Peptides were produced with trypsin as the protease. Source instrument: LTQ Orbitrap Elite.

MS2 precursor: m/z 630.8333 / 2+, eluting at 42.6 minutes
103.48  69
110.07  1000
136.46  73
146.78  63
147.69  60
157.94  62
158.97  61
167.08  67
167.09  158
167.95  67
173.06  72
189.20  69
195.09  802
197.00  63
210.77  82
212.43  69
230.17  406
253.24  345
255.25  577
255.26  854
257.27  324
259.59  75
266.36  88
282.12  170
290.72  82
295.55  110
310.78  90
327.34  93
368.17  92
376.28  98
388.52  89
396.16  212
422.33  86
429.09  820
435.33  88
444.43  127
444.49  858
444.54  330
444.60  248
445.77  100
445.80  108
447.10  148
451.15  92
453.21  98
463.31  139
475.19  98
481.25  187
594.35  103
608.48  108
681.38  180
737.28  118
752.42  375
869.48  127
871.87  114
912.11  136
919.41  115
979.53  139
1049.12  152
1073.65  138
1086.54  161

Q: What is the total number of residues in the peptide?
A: 10 residues.

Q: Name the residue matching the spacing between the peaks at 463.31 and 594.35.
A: The difference is 131.04, which corresponds to methionine (M), residue mass 131.04.

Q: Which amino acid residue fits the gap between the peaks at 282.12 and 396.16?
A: They sit 114.04 apart, and that matches asparagine (N) (residue mass 114.04).

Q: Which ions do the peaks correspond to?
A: 376.28 -> y1 +K[TMT6plex] | 463.31 -> y2 +S | 594.35 -> y3 +M | 681.38 -> y4 +S | 752.42 -> y5 +A | 195.09 -> b2 +HG | 282.12 -> b3 +S | 396.16 -> b4 +N | 167.09 -> a2 | 368.17 -> a4 | 110.07 -> imm H | 230.17 -> tag ion

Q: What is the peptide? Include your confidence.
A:
  HGSNIASMSK[TMT6plex]	99%

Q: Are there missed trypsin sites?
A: Missed sites: 0.